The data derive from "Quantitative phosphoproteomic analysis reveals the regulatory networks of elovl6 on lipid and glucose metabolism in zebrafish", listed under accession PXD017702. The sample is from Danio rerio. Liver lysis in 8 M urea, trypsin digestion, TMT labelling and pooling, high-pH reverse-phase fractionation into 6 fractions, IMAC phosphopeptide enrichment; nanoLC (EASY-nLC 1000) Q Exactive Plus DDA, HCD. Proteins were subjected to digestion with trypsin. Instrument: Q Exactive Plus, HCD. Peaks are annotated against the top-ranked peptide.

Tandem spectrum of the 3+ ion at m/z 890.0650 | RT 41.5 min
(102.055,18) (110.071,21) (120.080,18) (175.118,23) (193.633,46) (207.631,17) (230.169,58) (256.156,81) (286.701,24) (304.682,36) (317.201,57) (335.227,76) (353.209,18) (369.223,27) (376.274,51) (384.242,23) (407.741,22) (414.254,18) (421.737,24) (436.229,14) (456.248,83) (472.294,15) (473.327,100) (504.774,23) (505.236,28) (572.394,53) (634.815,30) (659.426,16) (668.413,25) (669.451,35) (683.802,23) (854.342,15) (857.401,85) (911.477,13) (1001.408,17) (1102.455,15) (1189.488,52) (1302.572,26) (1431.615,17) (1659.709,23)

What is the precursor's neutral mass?
The calculation (m/z − 1.00728) × 3 returns 2667.173 Da.

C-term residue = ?
Arginine, i.e. R.

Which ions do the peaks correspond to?
y1 +R (175.12); y3 +FN (436.23); y6 +C[+57.0215]EE (854.34); y7 +F (1001.41); y8 +T (1102.46); y9 +S (1189.49); y10 +I (1302.57); y11 +E (1431.62); y13 +PM (1659.71); b1 +[+229.1629]-S (317.20); b2 +P (414.25); b6 2+ (421.74); b7 2+ +S[+79.9663] (505.24); b10 2+ +PME (683.80); b7-H3PO4 2+ (456.25); b8-H3PO4 2+ (504.77); b10-H3PO4 2+ (634.82); precursor-H3PO4 3+ (857.40); imm E (102.06); imm H (110.07); imm F (120.08); tag ion (230.17)

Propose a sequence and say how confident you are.
1. [+229.1629]-SPPPPHS[+79.9663]PMEISTFC[+57.0215]EEFNR, 0.99

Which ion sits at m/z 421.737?
mz=421.737; ion=b6 2+; description=the first 6 residues (SPPPPH), charge 2+